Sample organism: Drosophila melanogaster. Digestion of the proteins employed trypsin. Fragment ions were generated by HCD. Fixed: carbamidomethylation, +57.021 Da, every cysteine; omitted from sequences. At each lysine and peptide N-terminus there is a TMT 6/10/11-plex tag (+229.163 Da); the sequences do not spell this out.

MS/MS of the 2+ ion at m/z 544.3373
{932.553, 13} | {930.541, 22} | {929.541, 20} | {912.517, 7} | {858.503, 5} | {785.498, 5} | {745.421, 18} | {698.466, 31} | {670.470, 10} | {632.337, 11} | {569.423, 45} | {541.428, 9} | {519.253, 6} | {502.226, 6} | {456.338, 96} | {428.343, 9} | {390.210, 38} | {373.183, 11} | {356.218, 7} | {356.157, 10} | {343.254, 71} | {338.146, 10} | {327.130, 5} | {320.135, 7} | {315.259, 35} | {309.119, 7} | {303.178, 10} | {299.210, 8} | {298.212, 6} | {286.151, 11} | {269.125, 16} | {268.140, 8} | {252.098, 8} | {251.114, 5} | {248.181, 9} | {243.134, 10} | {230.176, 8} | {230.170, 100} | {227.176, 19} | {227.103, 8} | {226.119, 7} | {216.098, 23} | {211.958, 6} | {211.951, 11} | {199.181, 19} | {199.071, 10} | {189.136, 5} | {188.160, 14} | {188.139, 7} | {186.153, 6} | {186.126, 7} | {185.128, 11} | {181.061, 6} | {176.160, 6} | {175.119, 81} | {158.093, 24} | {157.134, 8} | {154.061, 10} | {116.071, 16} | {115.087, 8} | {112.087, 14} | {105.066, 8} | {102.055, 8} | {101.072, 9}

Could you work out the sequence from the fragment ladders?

The precursor, m/z 544.3373 with charge state 2+, has neutral mass 1086.660 Da.

y ions, from the C-terminus, starting at water plus a proton (19.018):
y1 175.119: +156.101 = R
y2 303.178: +128.059 = Q
y3 390.210: +87.032 = S
y4 519.253: +129.043 = E
y5 632.337: +113.084 = L/I
y6 745.421: +113.084 = L/I
Between the last y ion and the whole peptide (MH+): 342.25 = L/I with the terminal +229.16

The b series is read from the N-terminus and starts from a proton (1.007):
b1 343.254: +342.247 = L/I with the terminal +229.16
b2 456.338: +113.084 = L/I
b3 569.423: +113.085 = L/I
b4 698.466: +129.043 = E
b5 785.498: +87.032 = S
The gap from the last b ion to the whole peptide (MH+, less water) is 284.16, which corresponds to a gap that may be Q + R (this step gives no order)

The matching sequence is LLLESQR, which has a calculated mass of 1086.660 Da. The steps do not tell L from I, so the letters chosen there are not shown by the ladders.

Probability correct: 95%
Labelled peaks:
y1 175.12
y2 303.18
y3 390.21
y4 519.25
y5 632.34
y6 745.42
b1 343.25
b2 456.34
b3 569.42
b4 698.47
b5 785.50
y1-NH3 158.09
y2-NH3 286.15
y3-NH3 373.18
y4-NH3 502.23
a1 315.26
a2 428.34
a3 541.43
a4 670.47
int LL-CO 199.18
int SQ 216.10
int LL 227.18
int LE 243.13
int LLE 356.22
Q immonium 101.07
E immonium 102.06
R-NH3 immonium 112.09
whole tag 230.17